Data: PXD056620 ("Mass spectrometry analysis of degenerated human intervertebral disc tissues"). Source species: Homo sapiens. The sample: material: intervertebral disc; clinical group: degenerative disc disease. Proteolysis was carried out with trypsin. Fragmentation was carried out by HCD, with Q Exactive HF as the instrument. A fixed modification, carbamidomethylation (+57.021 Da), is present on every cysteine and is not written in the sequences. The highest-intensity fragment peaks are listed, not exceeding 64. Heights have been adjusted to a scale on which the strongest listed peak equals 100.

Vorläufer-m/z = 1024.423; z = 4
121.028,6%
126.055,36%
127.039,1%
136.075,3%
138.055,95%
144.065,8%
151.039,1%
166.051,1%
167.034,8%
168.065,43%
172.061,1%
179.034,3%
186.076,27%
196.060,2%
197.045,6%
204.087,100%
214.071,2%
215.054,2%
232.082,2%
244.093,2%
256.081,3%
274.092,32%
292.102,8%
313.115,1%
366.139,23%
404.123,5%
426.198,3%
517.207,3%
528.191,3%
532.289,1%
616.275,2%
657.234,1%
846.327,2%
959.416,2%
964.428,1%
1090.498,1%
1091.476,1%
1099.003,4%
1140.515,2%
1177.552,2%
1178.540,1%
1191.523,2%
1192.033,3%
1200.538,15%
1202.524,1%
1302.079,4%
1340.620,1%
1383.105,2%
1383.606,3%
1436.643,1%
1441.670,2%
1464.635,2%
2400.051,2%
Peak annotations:
204.087,HexNAc
138.055,HexNAc fragment
168.065,HexNAc-2H2O
274.092,NeuAc-H2O
186.076,HexNAc-H2O
366.139,HexHexNAc
1200.538,Y1++
144.065,HexNAc fragment
292.102,NeuAc
404.123,b3
1302.079,Y2++
1099.003,Y0++
1383.606,Y3++ isotope
528.191,Hex2HexNAc
517.207,b4
136.075,imm(Y)
2400.051,Y1
616.275,b5
959.416,b8
244.093,b2
1383.105,Y3++
846.327,b7
532.289,y4
657.234,HexHexNAcNeuAc
1436.643,b12
Rank 1: DQCIVDDITYNVNDTFHK plus an N-glycan near 1898 Da; its composition is open, 0.90
Precursor neutral mass: 4093.663 Da